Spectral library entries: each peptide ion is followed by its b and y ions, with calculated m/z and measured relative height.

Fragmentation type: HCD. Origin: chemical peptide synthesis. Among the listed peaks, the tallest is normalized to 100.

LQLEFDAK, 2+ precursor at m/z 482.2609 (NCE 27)
147.11	3	y_1
218.15	19	y_2
242.15	46	b_2
333.18	6	y_3
355.23	3	b_3
425.72	3	y_7 2+
480.25	13	y_4
609.29	18	y_5
722.37	100	y_6
850.43	12	y_7

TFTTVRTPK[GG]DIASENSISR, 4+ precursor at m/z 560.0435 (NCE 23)
175.12	2	y_1
231.64	1	y_4 2+
249.12	31	b_2
262.15	11	y_2
288.66	5	y_5 2+
350.17	3	b_3
353.18	2	y_6 2+
375.24	13	y_3
396.70	5	y_7 2+
432.21	2	y_8 2+
462.27	20	y_4
482.60	3	b_12 3+
488.76	2	y_9 2+
511.26	1	y_13 3+
554.62	10	b_14 3+
563.30	5	y_14 3+
576.31	28	y_5
596.32	2	y_15 3+
621.65	1	b_16 3+
630.00	11	y_16 3+
631.33	3	b_10 2+
663.68	100	y_17 3+
667.34	3	y_11 2+
687.87	2	b_11 2+
688.35	3	b_18 3+
705.35	8	y_6
712.71	6	y_18 3+
715.87	3	y_12 2+
723.39	5	b_12 2+
766.39	2	y_13 2+
766.91	3	b_13 2+
792.38	18	y_7
807.44	2	b_7
831.43	3	b_14 2+
844.44	2	y_14 2+
863.42	8	y_8
888.45	2	b_15 2+
893.97	2	y_15 2+
1091.53	1	y_10

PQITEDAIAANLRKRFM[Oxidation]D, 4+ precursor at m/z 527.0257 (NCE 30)
226.12	29	b_2
339.20	29	b_3
413.22	11	y_10 3+
440.25	18	b_4
450.92	14	y_11 3+
548.29	7	y_8 2+
569.29	18	b_5
583.81	64	y_9 2+
675.87	100	y_11 2+
684.32	57	b_6
711.39	21	y_12 2+
755.36	43	b_7
768.90	14	y_13 2+

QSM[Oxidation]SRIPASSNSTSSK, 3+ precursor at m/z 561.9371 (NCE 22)
360.18	25	b_6 2+
399.19	25	y_8 2+
483.23	100	y_10 2+
509.26	12	y_5
617.82	12	y_12 2+
623.30	50	y_6
661.34	38	y_13 2+
710.33	38	y_7
734.86	25	y_14 2+
778.37	12	y_15 2+
797.36	75	y_8
868.40	25	y_9
965.45	62	y_10

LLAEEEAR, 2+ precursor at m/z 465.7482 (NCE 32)
175.12	5	y_1
227.18	18	b_2
246.16	9	y_2
298.21	2	b_3
375.20	5	y_3
504.24	13	y_4
633.28	17	y_5
704.32	100	y_6
817.41	18	y_7

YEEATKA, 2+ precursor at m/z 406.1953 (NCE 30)
218.15	44	y_2
293.11	62	b_2
319.20	32	y_3
390.23	32	y_4
422.16	7	b_3
493.19	3	b_4
519.28	100	y_5
648.32	63	y_6

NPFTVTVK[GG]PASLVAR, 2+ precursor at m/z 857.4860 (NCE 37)
175.12	36	y_1
212.10	13	b_2
359.17	20	b_3
460.22	14	b_4
713.43	100	y_7
955.57	54	y_8
1054.64	42	y_9
1155.68	87	y_10
1254.75	39	y_11
1355.80	39	y_12
1502.87	18	y_13

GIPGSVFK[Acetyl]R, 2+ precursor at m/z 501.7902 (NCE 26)
171.11	1	b_2
416.74	100	y_7 2+
492.29	3	y_3
591.36	1	y_4
678.39	3	y_5
735.41	6	y_6
832.47	9	y_7

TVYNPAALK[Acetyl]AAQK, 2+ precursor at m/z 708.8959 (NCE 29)
147.11	4	y_1
201.12	36	b_2
275.17	3	y_2
346.21	4	y_3
364.19	12	b_3
417.25	12	y_4
470.28	51	y_9 2+
478.23	7	b_4
527.31	3	y_10 2+
587.35	15	y_5
700.44	17	y_6
771.47	19	y_7
842.51	13	y_8
939.56	100	y_9
1053.61	21	y_10
1216.67	21	y_11

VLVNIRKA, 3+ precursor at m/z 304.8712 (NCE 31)
213.16	9	b_2
218.15	9	y_2
301.19	5	y_5 2+
350.73	7	y_6 2+
374.25	11	y_3
487.34	25	y_4
601.38	100	y_5
700.45	28	y_6